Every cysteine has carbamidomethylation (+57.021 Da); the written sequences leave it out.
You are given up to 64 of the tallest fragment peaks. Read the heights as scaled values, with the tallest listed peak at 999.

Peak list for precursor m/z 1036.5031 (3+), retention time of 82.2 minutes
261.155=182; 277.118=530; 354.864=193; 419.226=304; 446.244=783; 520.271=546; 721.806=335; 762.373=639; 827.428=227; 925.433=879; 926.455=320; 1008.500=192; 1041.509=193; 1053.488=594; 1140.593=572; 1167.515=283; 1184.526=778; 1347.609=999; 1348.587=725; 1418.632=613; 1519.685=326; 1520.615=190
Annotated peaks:
261.155  y2 +NK
419.226  y4 +GT
520.271  y5 +T
762.373  y7 +NQ
925.433  y8 +Y
1053.488  y9 +Q
1184.526  y10 +M
1347.609  y11 +Y
1418.632  y12 +A
1519.685  y13 +T
827.428  b8
1140.593  b11 +VDV
1167.515  y10-NH3
277.118  internal FE
Best match: ANKGNKDVVDVFEATTAYMQYNQTGTNK (0.90)
PTMs: none; Calculated monoisotopic mass: 3106.4666 Da; Matched intensity: 72%; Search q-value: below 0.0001; Protein's organism: Streptococcus mutans; Neutral mass: 3106.487 Da; Residues the ladder does not order: A1-V8, V9-V11, F12-T15, N22-Q23, G25-T26, N27-K28

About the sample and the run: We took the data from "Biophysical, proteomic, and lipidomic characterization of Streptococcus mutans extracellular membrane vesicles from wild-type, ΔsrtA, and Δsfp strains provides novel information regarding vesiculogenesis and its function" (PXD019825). Biological source: Streptococcus mutans serotype C. Protease used: trypsin. Source instrument: Q Exactive HF.